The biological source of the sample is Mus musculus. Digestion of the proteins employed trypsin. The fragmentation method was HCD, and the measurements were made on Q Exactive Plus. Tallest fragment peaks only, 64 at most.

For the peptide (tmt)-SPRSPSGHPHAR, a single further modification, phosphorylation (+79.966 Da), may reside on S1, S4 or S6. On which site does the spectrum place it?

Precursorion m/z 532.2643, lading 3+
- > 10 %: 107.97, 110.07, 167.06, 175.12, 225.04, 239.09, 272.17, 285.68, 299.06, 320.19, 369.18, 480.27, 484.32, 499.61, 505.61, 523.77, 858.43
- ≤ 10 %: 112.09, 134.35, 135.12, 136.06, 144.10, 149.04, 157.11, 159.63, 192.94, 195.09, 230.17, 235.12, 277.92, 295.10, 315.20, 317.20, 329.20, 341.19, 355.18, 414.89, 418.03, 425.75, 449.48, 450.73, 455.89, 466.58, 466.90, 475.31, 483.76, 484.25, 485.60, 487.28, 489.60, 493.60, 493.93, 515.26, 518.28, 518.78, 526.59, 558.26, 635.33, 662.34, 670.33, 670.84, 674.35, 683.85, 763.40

It sits on S4: (tmt)-SPRS(ph)PSGHPHAR. A modification at S4 accounts for b4++ at 369.18 and y8+ at 858.43, whereas one at S6 does not. Ion evidence (b3++ at 285.68 and b1+ at 317.20) fits S4, not S1.

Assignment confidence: very strong
Peak identities:
| m/z | ion |
|---|---|
| 110.07 | immonium H |
| 112.09 | immonium R-NH3 |
| 157.11 | y1-H2O+ |
| 175.12 | y1+ |
| 195.09 | int GH |
| 230.17 | cleaved tag |
| 235.12 | int HP |
| 285.68 | b3++ |
| 317.20 | b1+ |
| 320.19 | b4-H3PO4++ |
| 369.18 | b4++ |
| 480.27 | y4+ |
| 499.61 | p-H3PO4+++ |
| 526.59 | p-NH3+++ |
| 558.26 | b8++ |
| 674.35 | y6+ |
| 858.43 | y8+ |